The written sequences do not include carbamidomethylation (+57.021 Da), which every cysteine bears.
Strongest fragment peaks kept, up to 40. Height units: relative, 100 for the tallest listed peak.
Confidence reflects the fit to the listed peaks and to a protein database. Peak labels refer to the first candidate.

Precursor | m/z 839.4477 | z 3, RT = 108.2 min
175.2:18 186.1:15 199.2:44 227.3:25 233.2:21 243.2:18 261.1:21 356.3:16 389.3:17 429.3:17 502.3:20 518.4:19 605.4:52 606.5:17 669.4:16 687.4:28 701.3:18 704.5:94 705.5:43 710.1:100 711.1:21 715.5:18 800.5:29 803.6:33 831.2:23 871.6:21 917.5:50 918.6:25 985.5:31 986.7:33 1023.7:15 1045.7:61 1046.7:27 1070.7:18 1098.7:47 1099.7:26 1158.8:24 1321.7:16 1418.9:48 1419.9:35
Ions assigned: 175.2 y1 +R; 389.3 y3 +TL; 518.4 y4 +E; 605.4 y5 +S; 704.5 y6 +V; 803.6 y7 +V; 917.5 y8 +N; 1045.7 y9 +Q; 1158.8 y10 +L; 1321.7 y11 +Y; 1418.9 y12 +P; 710.1 y12^2; 227.3 b2 +LI; 356.3 b3 +E; 243.2 b4^2 +E; 687.4 b6 +SD; 800.5 b7 +I; 871.6 b8 +A; 985.5 b9 +N; 1098.7 b10 +L; 669.4 b6-18; 199.2 a2; 1070.7 a10; 606.5 y5 13C; 705.5 y6 13C; 918.6 y8 13C; 1046.7 y9 13C; 1099.7 b10 13C; 1419.9 y12 13C
Proposed sequence: LIEESDIANLPYLQNVVSETLR [almost certain, 99%]
PTMs: none
Matched intensity: 82%
Bonds covered: 18 of 21
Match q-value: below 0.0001
Precursor neutral mass: 2515.321 Da
Order taken from the database: S5-D6, T20-L21

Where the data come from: In terms of species, the sample is from Arabidopsis thaliana. Experimental condition: material: seedlings; time: 10 days old. Proteolysis: trypsin. Instrument: Orbitrap Fusion. Fragment m/z values are accurate only to about 0.5.